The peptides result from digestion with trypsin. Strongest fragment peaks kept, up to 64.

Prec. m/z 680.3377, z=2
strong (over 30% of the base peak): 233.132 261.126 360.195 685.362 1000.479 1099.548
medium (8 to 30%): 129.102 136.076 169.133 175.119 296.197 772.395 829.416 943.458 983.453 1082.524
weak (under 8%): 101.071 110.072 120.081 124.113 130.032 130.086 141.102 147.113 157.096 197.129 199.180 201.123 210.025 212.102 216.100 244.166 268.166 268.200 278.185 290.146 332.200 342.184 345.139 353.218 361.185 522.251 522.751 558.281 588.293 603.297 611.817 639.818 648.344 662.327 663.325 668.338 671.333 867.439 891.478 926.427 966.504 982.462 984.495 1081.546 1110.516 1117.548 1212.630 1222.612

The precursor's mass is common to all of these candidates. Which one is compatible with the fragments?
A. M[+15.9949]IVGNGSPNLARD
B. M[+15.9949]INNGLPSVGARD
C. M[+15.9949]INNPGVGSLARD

Select A (M[+15.9949]IVGNGSPNLARD).

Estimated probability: 0.99
Assigned peaks:
* 129.102 = internal-VG-CO
* 157.096 = internal-VG
* 197.129 = b2-CH4SO
* 212.102 = internal-PN
* 233.132 = a2
* 261.126 = b2
* 290.146 = y2
* 296.197 = b3-CH4SO
* 332.200 = a3
* 342.184 = b3-H2O
* 353.218 = b4-CH4SO
* 360.195 = b3
* 361.185 = y3
* 668.338 = y6-NH3
* 671.333 = parent-H2O^2
* 685.362 = y6
* 772.395 = y7
* 829.416 = y8
* 926.427 = y9-NH3
* 943.458 = y9
* 982.462 = b10-NH3
* 983.453 = y10-NH3
* 1000.479 = y10
* 1081.546 = y11-H2O
* 1082.524 = y11-NH3
* 1099.548 = y11
* 1212.630 = y12